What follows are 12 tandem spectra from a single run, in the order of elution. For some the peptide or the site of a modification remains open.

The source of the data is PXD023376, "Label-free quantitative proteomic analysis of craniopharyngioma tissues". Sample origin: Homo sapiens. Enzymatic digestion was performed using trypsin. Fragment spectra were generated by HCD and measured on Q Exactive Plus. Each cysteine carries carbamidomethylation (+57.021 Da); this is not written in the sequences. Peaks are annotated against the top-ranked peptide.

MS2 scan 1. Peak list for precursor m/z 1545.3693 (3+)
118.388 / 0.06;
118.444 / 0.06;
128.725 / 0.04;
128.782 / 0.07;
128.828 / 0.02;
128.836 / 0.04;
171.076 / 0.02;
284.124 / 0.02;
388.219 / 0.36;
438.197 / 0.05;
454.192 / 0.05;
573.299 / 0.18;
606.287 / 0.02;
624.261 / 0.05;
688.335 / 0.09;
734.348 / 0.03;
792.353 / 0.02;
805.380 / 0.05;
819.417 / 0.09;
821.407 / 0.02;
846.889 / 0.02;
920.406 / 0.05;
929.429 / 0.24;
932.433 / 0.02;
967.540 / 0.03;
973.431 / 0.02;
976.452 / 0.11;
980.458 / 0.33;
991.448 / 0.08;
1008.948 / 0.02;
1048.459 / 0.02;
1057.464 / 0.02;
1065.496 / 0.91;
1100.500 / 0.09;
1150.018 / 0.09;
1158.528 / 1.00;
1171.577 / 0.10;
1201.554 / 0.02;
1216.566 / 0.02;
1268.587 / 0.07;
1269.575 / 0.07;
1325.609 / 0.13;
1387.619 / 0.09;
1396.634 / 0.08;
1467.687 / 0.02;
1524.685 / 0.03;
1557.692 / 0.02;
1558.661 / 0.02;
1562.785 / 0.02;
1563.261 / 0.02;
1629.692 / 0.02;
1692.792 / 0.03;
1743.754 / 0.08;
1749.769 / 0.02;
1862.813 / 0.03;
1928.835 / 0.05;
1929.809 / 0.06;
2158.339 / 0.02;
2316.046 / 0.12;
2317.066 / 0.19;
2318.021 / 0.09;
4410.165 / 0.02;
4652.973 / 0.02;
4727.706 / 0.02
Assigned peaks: none made
Best candidate: no reliable match

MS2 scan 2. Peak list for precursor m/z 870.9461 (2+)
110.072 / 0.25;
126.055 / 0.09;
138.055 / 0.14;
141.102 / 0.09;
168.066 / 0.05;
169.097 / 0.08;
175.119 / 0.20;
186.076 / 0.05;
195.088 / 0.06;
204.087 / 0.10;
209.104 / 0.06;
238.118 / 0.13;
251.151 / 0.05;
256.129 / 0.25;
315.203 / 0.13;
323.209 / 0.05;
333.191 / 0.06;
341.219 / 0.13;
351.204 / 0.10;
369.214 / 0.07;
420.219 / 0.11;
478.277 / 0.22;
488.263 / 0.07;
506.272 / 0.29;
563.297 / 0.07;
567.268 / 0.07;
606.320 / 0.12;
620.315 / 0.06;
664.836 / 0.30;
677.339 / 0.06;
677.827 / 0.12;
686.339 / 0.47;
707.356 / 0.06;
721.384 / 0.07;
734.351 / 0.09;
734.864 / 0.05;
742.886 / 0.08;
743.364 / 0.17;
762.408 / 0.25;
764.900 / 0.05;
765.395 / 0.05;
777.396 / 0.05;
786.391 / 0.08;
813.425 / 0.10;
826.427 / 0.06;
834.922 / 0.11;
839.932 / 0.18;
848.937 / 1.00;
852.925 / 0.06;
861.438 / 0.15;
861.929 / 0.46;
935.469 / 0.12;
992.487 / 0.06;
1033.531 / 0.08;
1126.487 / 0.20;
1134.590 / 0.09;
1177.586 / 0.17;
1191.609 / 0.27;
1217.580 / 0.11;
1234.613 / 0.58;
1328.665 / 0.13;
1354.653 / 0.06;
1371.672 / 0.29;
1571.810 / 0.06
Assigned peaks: 110.072 immonium H | 141.102 a2 | 169.097 b2 | 175.119 y1 | 238.118 b3-18 | 256.129 b3 | 333.191 y3 | 341.219 a4 | 351.204 b4-18 | 369.214 b4 | 420.219 y4 | 478.277 a5 | 488.263 y10^2+ | 506.272 b5 | 563.297 b6 | 606.320 y6 | 620.315 b7 | 677.339 y15-17^2+ | 762.408 y8 | 777.396 y17-17^2+ | 861.438 precursor-17^2+
Best candidate: APSIHGGSGGRGVSVSSAR as its M+2 isotope, highly likely, 90%
Intensity explained: 30%; Species: Homo sapiens

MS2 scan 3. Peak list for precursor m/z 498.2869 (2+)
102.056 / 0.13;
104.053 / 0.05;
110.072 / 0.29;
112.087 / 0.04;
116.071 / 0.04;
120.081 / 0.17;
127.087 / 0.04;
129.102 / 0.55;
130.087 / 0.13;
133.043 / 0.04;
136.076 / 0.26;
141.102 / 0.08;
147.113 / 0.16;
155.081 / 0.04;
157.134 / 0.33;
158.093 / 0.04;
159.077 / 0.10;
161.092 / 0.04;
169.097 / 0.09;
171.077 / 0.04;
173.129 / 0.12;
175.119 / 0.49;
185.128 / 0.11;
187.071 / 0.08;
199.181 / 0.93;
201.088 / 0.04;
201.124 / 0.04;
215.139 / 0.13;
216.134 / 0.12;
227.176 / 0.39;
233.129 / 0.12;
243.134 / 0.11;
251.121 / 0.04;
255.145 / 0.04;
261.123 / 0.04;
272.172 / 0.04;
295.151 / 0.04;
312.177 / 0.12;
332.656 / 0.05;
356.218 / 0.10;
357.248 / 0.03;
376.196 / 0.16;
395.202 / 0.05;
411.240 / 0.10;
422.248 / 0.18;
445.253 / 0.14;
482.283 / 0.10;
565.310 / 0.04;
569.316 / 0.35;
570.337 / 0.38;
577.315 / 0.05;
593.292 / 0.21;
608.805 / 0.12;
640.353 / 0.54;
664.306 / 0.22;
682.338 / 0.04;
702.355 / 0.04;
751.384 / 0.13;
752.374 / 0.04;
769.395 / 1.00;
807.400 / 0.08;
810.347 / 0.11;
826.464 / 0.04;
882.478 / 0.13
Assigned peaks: 102.056 immonium E | 110.072 immonium H | 112.087 immonium R-17 | 158.093 y1-17 | 159.077 internal AS | 175.119 y1 | 199.181 a2 | 201.088 internal EA | 215.139 internal LE-28 | 227.176 b2 | 243.134 internal LE | 295.151 y2-17 | 312.177 y2 | 356.218 b3 | 376.196 y7-18^2+ | 395.202 internal SAVH | 482.283 y4 | 569.316 y5 | 640.353 y6 | 751.384 y7-18 | 752.374 y7-17 | 769.395 y7 | 882.478 y8
Best candidate: LLEASAVHR, almost certain, 99%
Intensity explained: 54%; Species: Homo sapiens; Specificity: one end was not made by the enzyme

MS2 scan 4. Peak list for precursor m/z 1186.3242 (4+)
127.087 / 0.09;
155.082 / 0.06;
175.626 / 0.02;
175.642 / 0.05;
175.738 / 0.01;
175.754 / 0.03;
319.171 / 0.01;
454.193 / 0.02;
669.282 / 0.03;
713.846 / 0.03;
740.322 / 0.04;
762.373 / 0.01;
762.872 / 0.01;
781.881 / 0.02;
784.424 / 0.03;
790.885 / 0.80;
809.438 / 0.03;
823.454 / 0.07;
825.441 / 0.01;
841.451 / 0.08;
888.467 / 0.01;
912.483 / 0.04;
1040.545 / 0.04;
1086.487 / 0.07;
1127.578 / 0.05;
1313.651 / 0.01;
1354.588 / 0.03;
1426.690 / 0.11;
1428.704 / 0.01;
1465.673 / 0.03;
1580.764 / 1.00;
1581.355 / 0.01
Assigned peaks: none made
Best candidate: not identified

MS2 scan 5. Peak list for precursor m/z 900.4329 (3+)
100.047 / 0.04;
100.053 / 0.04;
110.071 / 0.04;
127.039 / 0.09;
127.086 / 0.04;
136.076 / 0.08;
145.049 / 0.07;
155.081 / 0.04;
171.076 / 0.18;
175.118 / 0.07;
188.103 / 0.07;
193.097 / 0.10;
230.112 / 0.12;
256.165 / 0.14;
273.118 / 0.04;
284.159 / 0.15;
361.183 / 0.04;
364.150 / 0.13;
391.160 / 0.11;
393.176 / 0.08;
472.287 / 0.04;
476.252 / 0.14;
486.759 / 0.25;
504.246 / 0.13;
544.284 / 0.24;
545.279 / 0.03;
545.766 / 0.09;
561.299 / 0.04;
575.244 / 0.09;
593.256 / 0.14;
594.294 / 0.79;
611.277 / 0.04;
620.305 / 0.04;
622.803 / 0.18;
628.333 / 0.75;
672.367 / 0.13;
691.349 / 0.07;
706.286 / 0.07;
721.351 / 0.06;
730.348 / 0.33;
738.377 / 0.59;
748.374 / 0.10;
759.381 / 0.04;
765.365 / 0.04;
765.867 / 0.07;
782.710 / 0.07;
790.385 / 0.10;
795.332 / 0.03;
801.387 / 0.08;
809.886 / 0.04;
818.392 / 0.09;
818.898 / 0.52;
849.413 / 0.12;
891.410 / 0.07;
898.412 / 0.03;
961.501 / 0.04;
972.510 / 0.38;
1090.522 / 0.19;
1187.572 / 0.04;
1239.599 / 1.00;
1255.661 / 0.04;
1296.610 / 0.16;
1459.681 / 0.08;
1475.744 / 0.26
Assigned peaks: none made
Best candidate: unassigned

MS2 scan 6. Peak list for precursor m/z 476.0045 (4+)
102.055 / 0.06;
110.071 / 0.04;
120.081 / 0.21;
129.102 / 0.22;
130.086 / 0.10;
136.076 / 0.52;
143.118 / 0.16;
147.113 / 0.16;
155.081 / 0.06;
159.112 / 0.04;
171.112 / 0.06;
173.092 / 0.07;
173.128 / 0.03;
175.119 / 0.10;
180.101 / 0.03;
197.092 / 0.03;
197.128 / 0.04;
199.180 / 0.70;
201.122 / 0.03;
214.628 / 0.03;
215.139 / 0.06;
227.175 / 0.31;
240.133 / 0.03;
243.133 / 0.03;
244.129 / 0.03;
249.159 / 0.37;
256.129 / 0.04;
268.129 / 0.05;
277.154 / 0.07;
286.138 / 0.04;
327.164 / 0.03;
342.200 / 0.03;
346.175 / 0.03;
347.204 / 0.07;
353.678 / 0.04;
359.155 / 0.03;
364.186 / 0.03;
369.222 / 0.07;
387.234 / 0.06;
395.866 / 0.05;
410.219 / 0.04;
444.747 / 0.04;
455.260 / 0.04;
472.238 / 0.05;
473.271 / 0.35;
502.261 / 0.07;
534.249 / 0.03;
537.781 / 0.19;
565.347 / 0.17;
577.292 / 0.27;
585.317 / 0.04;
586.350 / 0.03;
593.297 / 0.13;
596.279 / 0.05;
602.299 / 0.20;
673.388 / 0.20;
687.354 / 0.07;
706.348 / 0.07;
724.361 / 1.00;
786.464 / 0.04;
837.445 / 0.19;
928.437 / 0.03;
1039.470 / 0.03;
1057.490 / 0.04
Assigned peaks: none made
Best candidate: unknown

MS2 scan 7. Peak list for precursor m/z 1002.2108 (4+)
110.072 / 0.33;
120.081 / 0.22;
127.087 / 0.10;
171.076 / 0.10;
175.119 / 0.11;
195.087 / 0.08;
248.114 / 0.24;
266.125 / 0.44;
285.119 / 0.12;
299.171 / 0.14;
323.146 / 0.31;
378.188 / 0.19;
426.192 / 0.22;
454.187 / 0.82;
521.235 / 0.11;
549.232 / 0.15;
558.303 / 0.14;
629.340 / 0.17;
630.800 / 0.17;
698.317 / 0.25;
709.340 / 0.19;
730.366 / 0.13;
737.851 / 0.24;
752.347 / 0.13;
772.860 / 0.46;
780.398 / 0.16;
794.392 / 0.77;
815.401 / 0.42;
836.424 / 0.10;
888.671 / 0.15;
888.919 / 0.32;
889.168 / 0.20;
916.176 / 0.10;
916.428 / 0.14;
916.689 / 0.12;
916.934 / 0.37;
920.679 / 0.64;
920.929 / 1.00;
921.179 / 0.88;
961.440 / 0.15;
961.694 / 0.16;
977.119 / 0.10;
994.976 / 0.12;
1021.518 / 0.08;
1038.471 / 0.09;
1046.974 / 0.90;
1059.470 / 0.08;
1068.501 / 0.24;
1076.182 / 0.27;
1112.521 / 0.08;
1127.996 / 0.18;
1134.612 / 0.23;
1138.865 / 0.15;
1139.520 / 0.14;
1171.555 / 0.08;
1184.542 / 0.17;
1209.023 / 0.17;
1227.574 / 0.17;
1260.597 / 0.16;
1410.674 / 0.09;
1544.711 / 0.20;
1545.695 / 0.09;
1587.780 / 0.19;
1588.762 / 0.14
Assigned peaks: none made
Best candidate: unassigned

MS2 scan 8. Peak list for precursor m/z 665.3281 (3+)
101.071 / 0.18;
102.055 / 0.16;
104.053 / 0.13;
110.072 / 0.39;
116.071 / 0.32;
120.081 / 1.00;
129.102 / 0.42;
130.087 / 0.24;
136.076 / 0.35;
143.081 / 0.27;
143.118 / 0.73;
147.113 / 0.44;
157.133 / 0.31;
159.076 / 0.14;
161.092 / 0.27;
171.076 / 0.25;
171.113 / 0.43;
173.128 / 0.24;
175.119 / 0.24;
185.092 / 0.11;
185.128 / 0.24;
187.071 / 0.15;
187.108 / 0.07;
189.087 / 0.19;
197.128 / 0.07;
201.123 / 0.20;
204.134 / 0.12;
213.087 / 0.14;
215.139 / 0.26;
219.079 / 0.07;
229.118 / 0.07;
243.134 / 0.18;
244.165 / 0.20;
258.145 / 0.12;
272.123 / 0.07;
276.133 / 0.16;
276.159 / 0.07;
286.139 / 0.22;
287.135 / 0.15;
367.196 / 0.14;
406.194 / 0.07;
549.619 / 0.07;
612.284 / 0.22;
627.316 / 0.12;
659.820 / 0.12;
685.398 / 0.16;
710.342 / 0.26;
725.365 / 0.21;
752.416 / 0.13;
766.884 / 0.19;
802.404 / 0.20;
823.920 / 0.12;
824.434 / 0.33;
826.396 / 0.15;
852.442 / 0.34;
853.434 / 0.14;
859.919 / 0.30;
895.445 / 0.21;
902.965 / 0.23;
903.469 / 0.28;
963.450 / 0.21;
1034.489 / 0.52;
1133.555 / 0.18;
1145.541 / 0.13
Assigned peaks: 104.053 immonium M | 120.081 immonium F | 136.076 immonium Y | 173.128 a2 | 175.119 y1 | 201.123 b2 | 258.145 b3 | 406.194 y6^2+ | 802.404 y13^2+ | 963.450 b9 | 1034.489 b10
Best candidate: TVGMLSNM(ox)IAFYDMARR as its M+2 isotope, less likely, 10% or TVGM(ox)LSNMIAFYDMARR as its M+2 isotope, less likely, 10% or LAEM(ox)QRMSENLRGADQK as its M+1 isotope, less likely, 5%

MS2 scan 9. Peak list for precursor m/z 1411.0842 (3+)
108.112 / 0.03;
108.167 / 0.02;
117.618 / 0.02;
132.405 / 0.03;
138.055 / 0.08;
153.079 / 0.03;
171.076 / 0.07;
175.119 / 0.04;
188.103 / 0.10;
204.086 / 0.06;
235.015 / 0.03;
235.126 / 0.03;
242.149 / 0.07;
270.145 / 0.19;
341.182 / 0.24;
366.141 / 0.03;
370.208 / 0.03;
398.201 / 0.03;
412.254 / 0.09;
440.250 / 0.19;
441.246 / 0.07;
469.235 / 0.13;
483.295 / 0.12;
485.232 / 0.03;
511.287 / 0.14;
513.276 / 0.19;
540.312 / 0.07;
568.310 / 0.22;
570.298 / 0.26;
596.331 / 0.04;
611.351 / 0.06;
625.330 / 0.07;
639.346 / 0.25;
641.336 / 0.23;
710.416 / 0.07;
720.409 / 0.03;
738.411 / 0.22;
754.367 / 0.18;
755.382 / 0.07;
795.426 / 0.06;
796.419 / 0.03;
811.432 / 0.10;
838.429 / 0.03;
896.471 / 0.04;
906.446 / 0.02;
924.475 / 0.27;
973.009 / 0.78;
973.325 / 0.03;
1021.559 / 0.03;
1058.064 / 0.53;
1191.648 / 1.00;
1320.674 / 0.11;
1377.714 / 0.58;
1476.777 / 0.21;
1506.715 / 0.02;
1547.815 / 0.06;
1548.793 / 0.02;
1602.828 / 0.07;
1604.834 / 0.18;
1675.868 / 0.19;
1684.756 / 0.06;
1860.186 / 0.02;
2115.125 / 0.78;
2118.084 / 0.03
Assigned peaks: none made
Best candidate: unassigned

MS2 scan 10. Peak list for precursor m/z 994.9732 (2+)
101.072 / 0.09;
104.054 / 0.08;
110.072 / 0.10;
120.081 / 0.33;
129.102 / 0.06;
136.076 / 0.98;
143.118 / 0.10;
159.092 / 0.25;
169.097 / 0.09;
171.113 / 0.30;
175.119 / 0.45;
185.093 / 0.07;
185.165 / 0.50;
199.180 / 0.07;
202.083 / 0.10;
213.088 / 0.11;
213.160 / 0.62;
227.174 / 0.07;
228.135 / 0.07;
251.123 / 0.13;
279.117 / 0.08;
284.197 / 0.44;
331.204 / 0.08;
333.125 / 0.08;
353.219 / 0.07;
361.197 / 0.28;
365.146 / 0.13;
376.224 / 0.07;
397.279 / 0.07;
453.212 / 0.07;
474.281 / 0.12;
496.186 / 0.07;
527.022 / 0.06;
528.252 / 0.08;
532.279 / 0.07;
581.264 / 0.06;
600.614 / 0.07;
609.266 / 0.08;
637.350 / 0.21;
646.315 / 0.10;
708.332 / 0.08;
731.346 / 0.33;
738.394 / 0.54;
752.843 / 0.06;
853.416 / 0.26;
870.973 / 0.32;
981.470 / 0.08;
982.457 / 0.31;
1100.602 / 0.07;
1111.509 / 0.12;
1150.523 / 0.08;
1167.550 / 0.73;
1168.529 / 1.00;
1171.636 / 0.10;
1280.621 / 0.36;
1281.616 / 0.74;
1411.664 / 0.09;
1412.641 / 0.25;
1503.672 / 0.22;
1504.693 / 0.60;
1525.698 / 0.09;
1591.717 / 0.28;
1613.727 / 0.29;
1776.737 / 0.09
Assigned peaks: 104.054 immonium M | 136.076 immonium Y | 143.118 internal LG-28 | 159.092 immonium W | 171.113 internal LG | 175.119 y1 | 185.165 a2 | 202.083 internal SN | 213.160 b2 | 333.125 internal SNM | 361.197 y2 | 365.146 internal YSN | 376.224 b3 | 474.281 y3 | 496.186 internal YSNM | 637.350 y4 | 708.332 b6 | 738.394 y5 | 853.416 y6 | 982.457 y7 | 1111.509 y8 | 1150.523 y9-18 | 1168.529 y9 | 1281.616 y10 | 1412.641 y11 | 1613.727 y13
Best candidate: VLYSNMLGEEN(deam)TYLWR, almost certain, 99%
Intensity explained: 57%; Species: Homo sapiens

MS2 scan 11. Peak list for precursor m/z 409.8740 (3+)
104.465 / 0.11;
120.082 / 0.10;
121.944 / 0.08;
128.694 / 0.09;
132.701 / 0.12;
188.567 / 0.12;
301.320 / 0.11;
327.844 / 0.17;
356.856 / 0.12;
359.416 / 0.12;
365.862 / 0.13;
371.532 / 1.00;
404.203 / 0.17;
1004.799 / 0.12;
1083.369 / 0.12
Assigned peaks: 120.082 immonium F | 404.203 b7^2+
Best candidate: FMADTKIADSK as its M+1 isotope, less likely, 30%

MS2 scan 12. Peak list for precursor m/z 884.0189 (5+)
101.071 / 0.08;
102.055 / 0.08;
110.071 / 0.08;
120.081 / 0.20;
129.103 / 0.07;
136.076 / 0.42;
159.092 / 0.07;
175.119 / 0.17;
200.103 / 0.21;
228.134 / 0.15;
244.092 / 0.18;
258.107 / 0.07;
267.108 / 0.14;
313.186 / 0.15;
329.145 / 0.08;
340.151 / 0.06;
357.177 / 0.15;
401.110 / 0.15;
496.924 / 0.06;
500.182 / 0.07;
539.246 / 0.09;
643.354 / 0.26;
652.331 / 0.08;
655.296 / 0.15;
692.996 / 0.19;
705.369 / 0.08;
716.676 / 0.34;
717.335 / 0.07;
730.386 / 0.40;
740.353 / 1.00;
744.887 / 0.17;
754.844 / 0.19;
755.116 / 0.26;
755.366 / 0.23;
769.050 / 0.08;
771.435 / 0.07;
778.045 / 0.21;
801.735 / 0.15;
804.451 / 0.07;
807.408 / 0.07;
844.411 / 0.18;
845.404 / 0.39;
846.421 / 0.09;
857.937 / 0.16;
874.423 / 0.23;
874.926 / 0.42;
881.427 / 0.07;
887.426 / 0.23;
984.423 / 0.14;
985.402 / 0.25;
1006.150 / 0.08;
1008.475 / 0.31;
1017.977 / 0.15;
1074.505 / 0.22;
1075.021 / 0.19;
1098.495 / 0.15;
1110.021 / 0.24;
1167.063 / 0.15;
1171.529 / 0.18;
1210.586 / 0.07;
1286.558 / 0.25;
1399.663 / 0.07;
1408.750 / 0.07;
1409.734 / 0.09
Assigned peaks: 101.071 immonium Q | 102.055 immonium E | 110.071 immonium H | 120.081 immonium F | 136.076 immonium Y | 175.119 y1 | 200.103 internal AQ | 244.092 internal QD | 258.107 internal EQ | 267.108 b2 | 313.186 internal QIA | 329.145 internal AQE | 357.177 y7-17^2+ | 643.354 y6 | 655.296 b17^3+ | 692.996 b18^3+ | 716.676 b19^3+ | 730.386 y7 | 740.353 b20^3+ | 778.045 b21^3+ | 801.735 b22^3+ | 844.411 b23^3+ | 845.404 y8 | 887.426 b24^3+ | 1008.475 y9 | 1074.505 b19^2+ | 1110.021 b20^2+ | 1171.529 y10 | 1286.558 y11 | 1399.663 y12
Best candidate: HEAFESDLAAHQDRVEQIAAIAQELN(deam)ELDYYDSPSVNAR, less likely, 25% or HEAFESDLAAHQDRVEQIAAIAQELNELDYYDSPSVNAR as its M+1 isotope, less likely, 10% or HEAFESDLAAHQDRVEQIAAIAQ(deam)ELNELDYYDSPSVNAR, less likely, 5%